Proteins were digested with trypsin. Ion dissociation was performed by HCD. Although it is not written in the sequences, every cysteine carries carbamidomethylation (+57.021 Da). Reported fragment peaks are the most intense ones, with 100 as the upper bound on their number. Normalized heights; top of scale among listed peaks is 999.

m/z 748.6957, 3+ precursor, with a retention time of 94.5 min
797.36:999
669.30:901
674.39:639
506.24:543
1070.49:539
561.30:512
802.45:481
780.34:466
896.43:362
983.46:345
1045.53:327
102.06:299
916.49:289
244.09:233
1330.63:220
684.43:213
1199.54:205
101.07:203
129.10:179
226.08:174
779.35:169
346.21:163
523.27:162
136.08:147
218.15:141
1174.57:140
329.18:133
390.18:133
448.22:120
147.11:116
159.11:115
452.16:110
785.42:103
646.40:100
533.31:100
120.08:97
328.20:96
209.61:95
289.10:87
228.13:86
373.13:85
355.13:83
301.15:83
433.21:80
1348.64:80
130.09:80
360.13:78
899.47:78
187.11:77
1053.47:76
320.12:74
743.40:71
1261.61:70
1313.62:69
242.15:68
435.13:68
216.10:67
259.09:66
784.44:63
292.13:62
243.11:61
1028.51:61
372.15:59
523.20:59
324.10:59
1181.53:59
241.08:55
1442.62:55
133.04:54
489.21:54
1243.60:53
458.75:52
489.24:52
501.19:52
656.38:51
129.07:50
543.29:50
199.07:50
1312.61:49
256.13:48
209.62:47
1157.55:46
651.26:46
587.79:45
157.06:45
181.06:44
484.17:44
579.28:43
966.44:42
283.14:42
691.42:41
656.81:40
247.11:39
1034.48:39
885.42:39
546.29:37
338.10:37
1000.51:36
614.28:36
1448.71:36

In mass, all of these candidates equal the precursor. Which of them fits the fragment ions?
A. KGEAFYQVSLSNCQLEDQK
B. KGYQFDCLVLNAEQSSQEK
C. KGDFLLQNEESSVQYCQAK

Best fit: C

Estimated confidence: 99%
Fragment matches:
ion	m/z
y1	147.11
y2	218.15
y3	346.21
y4	506.24
y5	669.30
y6	797.36
y7	896.43
y8	983.46
y9	1070.49
y10	1199.54
y12	1442.62
b3	301.15
b4	448.22
b5	561.30
b6	674.39
b7	802.45
b8	916.49
b8^2	458.75
b9	1045.53
b9^2	523.27
b10	1174.57
b10^2	587.79
b11	1261.61
b12	1348.64
y1-18	129.10
y1-17	130.09
y3-18	328.20
y3-17	329.18
y4-17	489.21
y6-17	780.34
y8-17	966.44
y9-17	1053.47
y10-18	1181.53
b3-18	283.14
b4-17^2	216.10
b5-18	543.29
b6-18	656.38
b7-18	784.44
b7-17	785.42
b8-17	899.47
b9-17	1028.51
b10-17	1157.55
b10-17^2	579.28
b11-18	1243.60
b12-18	1330.63
a5	533.31
a6	646.40
internal SV-28	159.11
internal SV	187.11
internal NE-18	226.08
internal VQ	228.13
internal EE-18	241.08
internal LQ	242.15
internal QN	243.11
internal NE	244.09
internal EE	259.09
internal CQ	289.10
internal QY	292.13
internal GDF	320.12
internal YC	324.10
internal NEE-18	355.13
internal CQA	360.13
internal QNE	372.15
internal NEE	373.13
internal GDFL	433.21
internal QYC	452.16
internal QNEE	501.19
internal YCQA	523.20
imm Q	101.07
imm E	102.06
imm F	120.08
imm C(cam)	133.04
imm Y	136.08